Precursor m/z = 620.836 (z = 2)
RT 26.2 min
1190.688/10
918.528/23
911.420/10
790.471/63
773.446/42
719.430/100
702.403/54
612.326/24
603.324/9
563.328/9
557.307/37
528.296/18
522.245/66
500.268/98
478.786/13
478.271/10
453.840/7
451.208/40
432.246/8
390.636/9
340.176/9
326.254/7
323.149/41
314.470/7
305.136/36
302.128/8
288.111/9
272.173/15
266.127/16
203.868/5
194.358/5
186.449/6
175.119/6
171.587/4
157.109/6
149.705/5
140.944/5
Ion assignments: 157.11 y1-H2O, 175.12 y1, 266.13 internal-QH, 272.17 y2, 305.14 b3-H2O, 323.15 b3, 451.21 b4, 522.25 b5, 528.30 y9++, 612.33 precursor-NH3++, 702.40 y6-NH3, 719.43 y6, 773.45 y7-NH3, 790.47 y7, 918.53 y8
Peptide call: GQHQAPPPRPR - very strong
Modifications: none | Formula: C53H85N21O14 | Matched intensity: 65% | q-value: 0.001 | Precursor neutral mass: 1239.657 Da | Order not shown by the fragments: G1-Q2, P6-R9

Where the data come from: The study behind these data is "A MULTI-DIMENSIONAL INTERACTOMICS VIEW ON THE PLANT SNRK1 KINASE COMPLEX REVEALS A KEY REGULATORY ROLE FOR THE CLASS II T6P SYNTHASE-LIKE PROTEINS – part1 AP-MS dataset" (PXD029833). The sample analysed here came from Arabidopsis thaliana. The proteins had been digested by trypsin.